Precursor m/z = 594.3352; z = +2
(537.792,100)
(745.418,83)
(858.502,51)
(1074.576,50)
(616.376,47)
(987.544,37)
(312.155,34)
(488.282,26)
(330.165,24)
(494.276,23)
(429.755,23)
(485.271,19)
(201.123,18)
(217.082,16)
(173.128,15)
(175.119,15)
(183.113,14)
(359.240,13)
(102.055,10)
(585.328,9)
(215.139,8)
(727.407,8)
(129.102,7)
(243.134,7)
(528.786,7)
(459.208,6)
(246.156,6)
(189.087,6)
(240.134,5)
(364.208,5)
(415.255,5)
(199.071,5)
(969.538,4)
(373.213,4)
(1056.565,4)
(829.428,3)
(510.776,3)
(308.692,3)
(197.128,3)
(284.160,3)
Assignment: ISEIEKEIAR, probability 99%
PTMs: none | Theoretical neutral mass: 1186.6558 Da | Error: +0.1 ppm | Cleavages seen: 9 of 9 | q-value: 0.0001 | Source protein: Developmentally-regulated GTP-binding protein 2 (DRG2, P55039) | Measured neutral mass: 1186.656 Da
Annotation: 102.055 -> immonium E; 173.128 -> a(2); 175.119 -> y(1); 183.113 -> b(2)-H2O; 189.087 -> int(SE-CO); 199.071 -> int(SE-H2O); 201.123 -> b(2); 215.139 -> int(EI-CO); 217.082 -> int(SE); 243.134 -> int(EI); 246.156 -> y(2); 308.692 -> y(5)^2; 312.155 -> b(3)-H2O; 330.165 -> b(3); 359.240 -> y(3); 364.208 -> y(6)-H2O^2; 373.213 -> y(6)^2; 429.755 -> y(7)^2; 459.208 -> int(SEIE); 485.271 -> y(8)-H2O^2; 488.282 -> y(4); 494.276 -> y(8)^2; 528.786 -> y(9)-H2O^2; 537.792 -> y(9)^2; 585.328 -> parent-H2O^2; 616.376 -> y(5); 727.407 -> y(6)-H2O; 745.418 -> y(6); 829.428 -> b(7); 858.502 -> y(7); 969.538 -> y(8)-H2O; 987.544 -> y(8); 1056.565 -> y(9)-H2O; 1074.576 -> y(9)

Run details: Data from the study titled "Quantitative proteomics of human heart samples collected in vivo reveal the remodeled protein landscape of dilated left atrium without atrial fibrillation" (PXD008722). Source organism: Homo sapiens. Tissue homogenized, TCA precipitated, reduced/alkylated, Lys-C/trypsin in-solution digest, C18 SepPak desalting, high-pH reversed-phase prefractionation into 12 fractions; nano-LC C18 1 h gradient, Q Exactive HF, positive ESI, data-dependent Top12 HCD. The sample: material: right atrium biopsy; clinical group: mitral valve regurgitation; fraction: 9. Protein digestion was performed with trypsin. Fragmentation technique: HCD.